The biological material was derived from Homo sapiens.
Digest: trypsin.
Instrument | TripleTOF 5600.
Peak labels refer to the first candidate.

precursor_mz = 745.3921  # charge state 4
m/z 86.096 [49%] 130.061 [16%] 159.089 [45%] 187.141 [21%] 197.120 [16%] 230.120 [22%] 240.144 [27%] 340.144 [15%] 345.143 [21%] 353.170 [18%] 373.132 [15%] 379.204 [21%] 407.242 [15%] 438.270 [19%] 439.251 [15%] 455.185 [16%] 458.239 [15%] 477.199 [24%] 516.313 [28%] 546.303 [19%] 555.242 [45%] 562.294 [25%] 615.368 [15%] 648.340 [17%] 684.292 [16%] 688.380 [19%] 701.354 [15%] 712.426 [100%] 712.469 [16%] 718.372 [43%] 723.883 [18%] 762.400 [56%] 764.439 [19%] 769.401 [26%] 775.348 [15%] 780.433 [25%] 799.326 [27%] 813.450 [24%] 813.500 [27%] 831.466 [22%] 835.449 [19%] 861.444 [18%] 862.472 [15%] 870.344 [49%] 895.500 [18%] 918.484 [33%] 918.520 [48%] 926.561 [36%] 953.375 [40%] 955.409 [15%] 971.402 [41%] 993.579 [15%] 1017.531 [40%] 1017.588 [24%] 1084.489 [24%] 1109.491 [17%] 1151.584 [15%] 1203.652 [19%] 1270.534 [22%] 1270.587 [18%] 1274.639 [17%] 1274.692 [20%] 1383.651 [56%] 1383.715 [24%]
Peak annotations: 86.096 -> immonium L/I; 159.089 -> immonium W; 373.132 -> b4-H2O; 407.242 -> y8^2; 438.270 -> int PVLQ; 516.313 -> y5; 712.426 -> y7; 926.561 -> y9; 1270.587 -> b11; 1383.651 -> b12
Shortlist:
1. DSSTWTVDHQLLWGEALLITPVLQAGK	low, 60%
Precursor neutral mass: 2977.539 Da